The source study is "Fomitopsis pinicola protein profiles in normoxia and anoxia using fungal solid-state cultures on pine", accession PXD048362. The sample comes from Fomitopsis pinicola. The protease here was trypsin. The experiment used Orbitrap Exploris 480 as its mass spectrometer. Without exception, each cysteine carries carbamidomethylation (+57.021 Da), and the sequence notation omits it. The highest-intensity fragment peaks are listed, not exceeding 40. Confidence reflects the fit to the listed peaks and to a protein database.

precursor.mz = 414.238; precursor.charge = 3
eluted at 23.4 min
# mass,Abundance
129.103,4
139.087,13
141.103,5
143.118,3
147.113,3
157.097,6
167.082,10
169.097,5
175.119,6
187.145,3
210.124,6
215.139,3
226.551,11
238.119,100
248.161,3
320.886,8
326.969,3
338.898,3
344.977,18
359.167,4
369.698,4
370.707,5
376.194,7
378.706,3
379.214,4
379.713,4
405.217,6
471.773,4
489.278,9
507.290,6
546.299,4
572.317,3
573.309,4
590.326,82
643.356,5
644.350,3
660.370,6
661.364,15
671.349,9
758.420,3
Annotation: 147.11 (y1+ +K), 248.16 (y2+ +T), 471.77 (y8++), 507.29 (y9++ +A), 129.10 (y1-H2O+), 210.12 (b3-H2O+)
Peptide candidates:
- GGLAAQLRPETK, probability 90%
Mods: none
Calculated mass: 1239.6935 Da
Matched intensity: 7%
Bonds covered: 4 of 11
Observed mass: 1239.692 Da